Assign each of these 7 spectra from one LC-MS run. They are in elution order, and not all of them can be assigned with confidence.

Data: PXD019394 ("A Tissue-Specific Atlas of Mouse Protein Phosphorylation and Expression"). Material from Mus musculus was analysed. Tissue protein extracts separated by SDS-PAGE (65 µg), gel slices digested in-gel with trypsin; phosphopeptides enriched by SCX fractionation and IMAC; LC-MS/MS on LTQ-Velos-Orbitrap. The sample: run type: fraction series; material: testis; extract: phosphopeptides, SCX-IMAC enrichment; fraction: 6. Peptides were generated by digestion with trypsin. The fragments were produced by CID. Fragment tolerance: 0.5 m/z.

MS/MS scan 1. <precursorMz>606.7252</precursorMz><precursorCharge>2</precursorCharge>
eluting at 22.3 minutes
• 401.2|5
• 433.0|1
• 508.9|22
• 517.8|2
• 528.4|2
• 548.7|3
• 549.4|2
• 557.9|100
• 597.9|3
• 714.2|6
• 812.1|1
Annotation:
401.2,y3+ +PER
714.2,b6-H3PO4+
557.9,precursor-H3PO4++
597.9,precursor-H2O++
Best hit: SYRS[Phospho]AS[Phospho]PER
Estimated probability: 40%
Close rivals: S[Phospho]YRSAS[Phospho]PER (35%); SY[Phospho]RSAS[Phospho]PER (10%); S[Phospho]YRS[Phospho]ASPER (5%)
Same sequence; the site is what is uncertain.

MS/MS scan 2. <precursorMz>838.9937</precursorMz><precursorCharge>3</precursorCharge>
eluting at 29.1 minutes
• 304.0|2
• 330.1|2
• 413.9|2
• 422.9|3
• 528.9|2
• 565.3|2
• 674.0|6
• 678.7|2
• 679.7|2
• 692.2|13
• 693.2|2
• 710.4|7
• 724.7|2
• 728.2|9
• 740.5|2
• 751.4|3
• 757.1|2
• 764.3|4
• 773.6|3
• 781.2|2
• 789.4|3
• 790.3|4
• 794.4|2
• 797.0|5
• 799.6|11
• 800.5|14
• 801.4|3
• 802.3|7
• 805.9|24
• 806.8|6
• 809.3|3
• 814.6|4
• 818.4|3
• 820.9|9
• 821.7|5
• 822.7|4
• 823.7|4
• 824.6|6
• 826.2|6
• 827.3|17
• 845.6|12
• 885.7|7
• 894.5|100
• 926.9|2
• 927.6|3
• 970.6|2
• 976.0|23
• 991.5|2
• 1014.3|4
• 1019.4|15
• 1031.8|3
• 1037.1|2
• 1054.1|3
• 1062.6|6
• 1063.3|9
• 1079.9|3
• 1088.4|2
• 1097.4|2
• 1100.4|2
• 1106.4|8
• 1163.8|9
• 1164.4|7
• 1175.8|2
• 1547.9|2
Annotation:
422.9,y9++
802.3,y15++
894.5,y17++ +PS
976.0,y18++ +Y
1019.4,y19++ +S
1063.3,y20++ +S
1106.4,y21++ +S
1163.8,y22++ +D
565.3,b6+
728.2,b7+ +Y
797.0,y16-H3PO4++
1097.4,y21-H2O++
710.4,b7-H2O+
827.3,b15-H2O++ or y9-NH3+
845.6,y17-H3PO4++ or y16++
Best hit: STDSSSYPSPC[Carbamidomethyl]AS[Phospho]PS[Phospho]PPSSGKGSK
Estimated probability: 25%
Close rivals: STDSSSYPSPC[Carbamidomethyl]AS[Phospho]PSPPS[Phospho]SGKGSK (15%); STDSSSYPSPC[Carbamidomethyl]AS[Phospho]PSPPSSGKGS[Phospho]K (10%); STDSSSYPSPC[Carbamidomethyl]AS[Phospho]PSPPSS[Phospho]GKGSK (10%)
Same sequence; the site is what is uncertain.

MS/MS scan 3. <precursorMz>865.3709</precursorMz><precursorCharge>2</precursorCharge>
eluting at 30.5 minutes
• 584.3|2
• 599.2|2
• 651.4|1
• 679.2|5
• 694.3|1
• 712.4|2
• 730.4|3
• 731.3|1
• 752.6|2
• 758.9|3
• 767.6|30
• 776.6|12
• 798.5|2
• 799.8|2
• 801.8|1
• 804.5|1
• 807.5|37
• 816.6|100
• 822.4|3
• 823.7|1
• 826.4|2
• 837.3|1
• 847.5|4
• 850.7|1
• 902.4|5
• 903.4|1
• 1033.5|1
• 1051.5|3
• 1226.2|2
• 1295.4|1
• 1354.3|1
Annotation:
730.4,y6+
1051.5,y9+ +PGS[Phospho]
679.2,b5+
902.4,b8-H3PO4+
816.6,precursor-H3PO4++
731.3,y6+ M+1
903.4,b8-H3PO4+ M+1
Best hit: [Gln->pyro-Glu]-QRS[Phospho]PFPGS[Phospho]PEQTKK
Estimated probability: 90%
Close rivals: [Gln->pyro-Glu]-QRS[Phospho]PFPGSPEQT[Phospho]KK (5%)
Same sequence; the site is what is uncertain.
Calculated monoisotopic mass: 1728.7274 Da
Precursor error: -0.1 ppm
Intensity explained: 51%

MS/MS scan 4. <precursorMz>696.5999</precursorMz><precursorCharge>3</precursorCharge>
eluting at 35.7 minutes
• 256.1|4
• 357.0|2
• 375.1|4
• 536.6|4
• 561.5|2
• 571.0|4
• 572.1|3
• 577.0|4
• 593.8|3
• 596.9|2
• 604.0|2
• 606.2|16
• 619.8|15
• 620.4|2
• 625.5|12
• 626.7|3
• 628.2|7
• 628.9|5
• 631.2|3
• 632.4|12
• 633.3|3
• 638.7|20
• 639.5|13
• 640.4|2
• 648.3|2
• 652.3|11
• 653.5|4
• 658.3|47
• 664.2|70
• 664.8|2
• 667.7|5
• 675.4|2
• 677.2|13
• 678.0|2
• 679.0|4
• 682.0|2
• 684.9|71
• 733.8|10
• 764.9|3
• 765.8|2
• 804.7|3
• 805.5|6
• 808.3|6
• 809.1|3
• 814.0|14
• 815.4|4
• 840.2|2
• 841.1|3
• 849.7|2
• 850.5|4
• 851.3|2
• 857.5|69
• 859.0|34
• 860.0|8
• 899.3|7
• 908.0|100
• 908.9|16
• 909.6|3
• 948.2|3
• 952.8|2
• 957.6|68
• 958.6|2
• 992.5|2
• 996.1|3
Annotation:
619.8,y9++
677.2,y10++ +D
733.8,y11++ +L
814.0,y12++ +C[Carbamidomethyl]
857.5,y13++ +S
908.0,y14++ +T
638.7,y15+++ +V
375.1,b4+
850.5,b8+
628.2,y10-H3PO4++
684.9,y11-H3PO4++
764.9,y12-H3PO4++
808.3,y13-H3PO4++
859.0,y14-H3PO4++
256.1,b3-H2O+
957.6,y15++ or b16++
664.2,precursor-H3PO4+++
Best hit: SSVTSC[Carbamidomethyl]LDS[Phospho]DS[Phospho]EDELKR
Estimated probability: 99%
Calculated monoisotopic mass: 2086.7803 Da
Precursor error: -1.2 ppm
Intensity explained: 67%

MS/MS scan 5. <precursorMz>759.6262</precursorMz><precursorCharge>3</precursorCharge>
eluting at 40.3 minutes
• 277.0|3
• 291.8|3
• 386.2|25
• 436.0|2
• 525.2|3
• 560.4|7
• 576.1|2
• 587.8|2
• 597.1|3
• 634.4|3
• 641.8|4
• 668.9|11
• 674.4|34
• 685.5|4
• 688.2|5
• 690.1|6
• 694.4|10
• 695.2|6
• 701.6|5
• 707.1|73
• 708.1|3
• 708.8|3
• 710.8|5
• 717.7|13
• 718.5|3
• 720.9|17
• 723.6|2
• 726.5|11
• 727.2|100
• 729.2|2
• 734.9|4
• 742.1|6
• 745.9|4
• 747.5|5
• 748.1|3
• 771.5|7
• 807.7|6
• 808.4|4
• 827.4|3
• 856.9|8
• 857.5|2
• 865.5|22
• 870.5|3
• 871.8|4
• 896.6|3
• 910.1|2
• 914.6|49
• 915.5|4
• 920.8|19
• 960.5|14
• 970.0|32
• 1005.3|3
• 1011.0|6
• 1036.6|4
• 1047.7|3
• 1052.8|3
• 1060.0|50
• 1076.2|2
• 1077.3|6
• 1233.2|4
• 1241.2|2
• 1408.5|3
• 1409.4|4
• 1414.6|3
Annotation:
674.4,y5+
771.5,y6+ +P
386.2,y6++
870.5,y7+ +V
634.4,y10++ +DS[Phospho]D
717.7,y11++ +S[Phospho]
856.9,y13++ +YD
914.6,y14++ +D
1060.0,y16++ +YQ
707.1,y16+++
668.9,y11-H3PO4++
726.5,y12-H3PO4++
865.5,y14-H3PO4++
1011.0,y16-H3PO4++
1408.5,b12-H3PO4+
727.2,precursor-H3PO4+++
Best hit: SAYQDYDS[Phospho]DS[Phospho]DVPEELKR
Estimated probability: 98%
Calculated monoisotopic mass: 2275.8559 Da
Precursor error: +0.4 ppm
Intensity explained: 62%

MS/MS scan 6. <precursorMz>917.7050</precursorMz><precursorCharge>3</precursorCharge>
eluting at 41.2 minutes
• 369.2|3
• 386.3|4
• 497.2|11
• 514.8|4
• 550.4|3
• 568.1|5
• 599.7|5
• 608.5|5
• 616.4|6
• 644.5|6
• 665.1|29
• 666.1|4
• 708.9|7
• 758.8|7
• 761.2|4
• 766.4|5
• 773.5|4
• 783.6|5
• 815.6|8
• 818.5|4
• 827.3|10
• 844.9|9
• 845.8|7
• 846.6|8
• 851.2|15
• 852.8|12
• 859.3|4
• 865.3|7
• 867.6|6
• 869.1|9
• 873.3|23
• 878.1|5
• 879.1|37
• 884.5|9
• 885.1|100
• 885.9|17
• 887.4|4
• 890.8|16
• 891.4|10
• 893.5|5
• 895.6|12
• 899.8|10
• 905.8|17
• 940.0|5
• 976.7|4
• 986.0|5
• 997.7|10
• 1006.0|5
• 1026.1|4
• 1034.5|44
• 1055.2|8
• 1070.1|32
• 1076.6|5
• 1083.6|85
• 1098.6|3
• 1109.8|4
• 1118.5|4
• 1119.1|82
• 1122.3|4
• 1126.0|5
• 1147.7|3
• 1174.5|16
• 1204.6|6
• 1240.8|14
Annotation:
616.4,y5+
708.9,y12++
766.4,y13++ +D
997.7,y16++ +S[Phospho]S[Phospho]Q
1055.2,y17++ +D
1119.1,y19++ +AG
1240.8,y21++ +NE
851.2,y22+++ +A
386.3,b4+
1006.0,y17-H3PO4++
1034.5,y18-H3PO4++
1070.1,y19-H3PO4++
1174.5,y20-H2O++
369.2,b4-NH3+
497.2,b5-H2O+
1122.3,b11-H3PO4+
905.8,b17-H3PO4++
827.3,b9-H3PO4+ or y21+++
1083.6,y18++ or b20-H3PO4++
885.1,precursor-H3PO4+++
Best hit: EAANEAGDS[Phospho]S[Phospho]QDEAEEDVKQITVR
Estimated probability: 99%
Calculated monoisotopic mass: 2750.0957 Da
Precursor error: -0.9 ppm
Intensity explained: 58%

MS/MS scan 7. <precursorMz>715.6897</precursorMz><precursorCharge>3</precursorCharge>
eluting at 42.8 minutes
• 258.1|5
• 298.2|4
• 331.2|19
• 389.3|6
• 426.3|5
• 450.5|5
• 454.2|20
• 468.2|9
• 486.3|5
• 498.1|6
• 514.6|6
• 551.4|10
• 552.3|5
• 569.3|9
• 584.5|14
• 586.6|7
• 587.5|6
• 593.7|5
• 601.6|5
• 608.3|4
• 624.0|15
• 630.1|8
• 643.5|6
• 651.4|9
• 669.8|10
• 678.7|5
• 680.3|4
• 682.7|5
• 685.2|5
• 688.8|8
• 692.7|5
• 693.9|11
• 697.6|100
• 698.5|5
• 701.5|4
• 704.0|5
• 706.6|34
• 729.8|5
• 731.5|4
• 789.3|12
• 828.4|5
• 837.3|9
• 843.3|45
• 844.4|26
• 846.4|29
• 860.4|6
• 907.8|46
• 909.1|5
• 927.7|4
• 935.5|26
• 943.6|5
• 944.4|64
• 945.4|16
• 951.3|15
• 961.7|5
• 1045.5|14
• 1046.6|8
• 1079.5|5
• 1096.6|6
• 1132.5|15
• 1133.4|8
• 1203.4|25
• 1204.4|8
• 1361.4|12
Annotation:
331.2,y3+ +SPK
789.3,y7+
860.4,y8+ +A
704.0,y14++
846.4,y17++ +PST
944.4,y19++ +PV
258.1,b3+ +SGL
454.2,b5+ +PV
551.4,b6+ +P
907.8,b19++
951.3,b20++ +S
843.3,y8-NH3+
651.4,y13-H2O++
837.3,y17-H2O++
935.5,y19-H2O++
669.8,b15-H2O++
844.4,y8-NH3+ M+1
Best hit: SGLPVPSTSISSATAEDDVSPK
Estimated probability: 90%
Calculated monoisotopic mass: 2144.0485 Da
Precursor error: -0.6 ppm
Intensity explained: 43%